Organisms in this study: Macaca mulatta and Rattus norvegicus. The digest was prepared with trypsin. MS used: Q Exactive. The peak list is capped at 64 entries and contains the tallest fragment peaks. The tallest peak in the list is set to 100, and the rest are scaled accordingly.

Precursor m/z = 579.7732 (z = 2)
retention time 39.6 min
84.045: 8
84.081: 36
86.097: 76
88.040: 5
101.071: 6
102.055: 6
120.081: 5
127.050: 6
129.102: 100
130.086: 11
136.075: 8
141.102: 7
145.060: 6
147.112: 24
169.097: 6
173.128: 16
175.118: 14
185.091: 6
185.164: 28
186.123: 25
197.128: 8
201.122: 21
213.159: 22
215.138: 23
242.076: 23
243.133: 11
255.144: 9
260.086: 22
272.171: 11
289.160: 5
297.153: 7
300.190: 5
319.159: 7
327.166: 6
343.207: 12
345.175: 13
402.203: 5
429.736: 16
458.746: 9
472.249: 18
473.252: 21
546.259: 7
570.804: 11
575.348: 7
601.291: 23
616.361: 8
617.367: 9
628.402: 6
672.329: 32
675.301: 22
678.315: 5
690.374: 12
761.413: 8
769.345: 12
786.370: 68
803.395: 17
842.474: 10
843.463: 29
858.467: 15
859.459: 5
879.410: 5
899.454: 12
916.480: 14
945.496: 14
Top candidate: GSDINAEEAPR
Posterior probability: 99%
Also possible: nothing close
Mods: none | Molecular formula: C46H75N15O20 | Calculated monoisotopic mass: 1157.5313 Da | Precursor mass error: +0.5 ppm | Explained intensity: 36% | Bond coverage: 9 of 10 | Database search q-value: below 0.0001 | Precursor neutral mass: 1157.532 Da | Residues the ladder does not order: G1-S2
Peak labels:
m/z 86.097: immonium L/I
m/z 786.370: y7
m/z 672.329: y6
m/z 601.291: y5
m/z 242.076: b3-18
m/z 260.086: b3
m/z 472.249: y4
m/z 175.118: y1
m/z 899.454: y8
m/z 343.207: y3
m/z 769.345: y7-17
m/z 272.171: y2
m/z 255.144: y2-17
m/z 84.045: immonium E-18
m/z 127.050: b2-18
m/z 102.055: immonium E
m/z 145.060: b2
m/z 88.040: immonium D
Likely co-fragmented peptide: EILKEQENR, charge 2, m/z 579.81; its peaks: b2 243.133, y2 289.160, y4 546.259, y5 675.301, y6 803.395, y7 916.480